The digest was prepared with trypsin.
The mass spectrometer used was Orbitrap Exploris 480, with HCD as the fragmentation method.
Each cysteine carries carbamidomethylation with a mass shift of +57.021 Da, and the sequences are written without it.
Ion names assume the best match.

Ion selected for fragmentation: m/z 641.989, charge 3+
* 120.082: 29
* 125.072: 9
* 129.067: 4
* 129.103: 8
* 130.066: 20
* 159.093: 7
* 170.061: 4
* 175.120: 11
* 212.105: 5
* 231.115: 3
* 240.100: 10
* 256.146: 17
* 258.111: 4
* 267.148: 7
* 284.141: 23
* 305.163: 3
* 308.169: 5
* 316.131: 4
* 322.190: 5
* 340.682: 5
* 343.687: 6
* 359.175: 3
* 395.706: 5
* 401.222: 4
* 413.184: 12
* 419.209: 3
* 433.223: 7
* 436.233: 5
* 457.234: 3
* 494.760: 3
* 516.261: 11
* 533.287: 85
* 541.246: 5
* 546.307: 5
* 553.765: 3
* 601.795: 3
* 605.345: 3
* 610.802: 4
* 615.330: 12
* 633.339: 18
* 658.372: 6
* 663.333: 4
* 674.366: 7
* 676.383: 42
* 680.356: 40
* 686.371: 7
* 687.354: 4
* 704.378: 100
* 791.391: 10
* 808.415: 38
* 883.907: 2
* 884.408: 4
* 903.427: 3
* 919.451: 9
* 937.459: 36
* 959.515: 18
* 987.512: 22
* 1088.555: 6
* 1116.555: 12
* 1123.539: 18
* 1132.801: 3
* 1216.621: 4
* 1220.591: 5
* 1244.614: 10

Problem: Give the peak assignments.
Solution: {"y(1)": 175.120, "y(2)": 322.190, "y(3)": 436.233, "y(4)": 533.287, "y(4)^2": 267.148, "y(5)": 680.356, "y(5)^2": 340.682, "y(6)": 808.415, "y(7)": 937.459, "y(8)": 1123.539, "y(9)": 1220.591, "y(9)^2": 610.802, "b(3)": 433.223, "b(4)": 546.307, "b(5)": 633.339, "b(6)": 704.378, "b(7)^2": 401.222, "b(8)": 987.512, "b(9)": 1116.555, "b(10)": 1244.614, "y(2)-17": 305.163, "y(3)-17": 419.209, "y(4)-17": 516.261, "y(5)-17": 663.333, "y(6)-17": 791.391, "y(7)-18": 919.451, "y(8)-17^2": 553.765, "y(9)-18^2": 601.795, "b(5)-18": 615.330, "b(5)-18^2": 308.169, "b(6)-18": 686.371, "b(6)-17": 687.354, "b(6)-18^2": 343.687, "a(5)": 605.345, "a(6)": 676.383, "a(8)": 959.515, "a(9)": 1088.555, "a(10)": 1216.621, "int. PN": 212.105, "int. EQ-18": 240.100, "int. PW-28": 256.146, "int. EQ": 258.111, "int. PW": 284.141, "int. WE": 316.131, "int. FPN": 359.175, "int. PWE": 413.184, "int. PWEQ": 541.246, "imm F": 120.082, "imm W": 159.093}

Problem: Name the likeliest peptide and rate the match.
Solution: RFELSAPWEQFPNFR (0.99)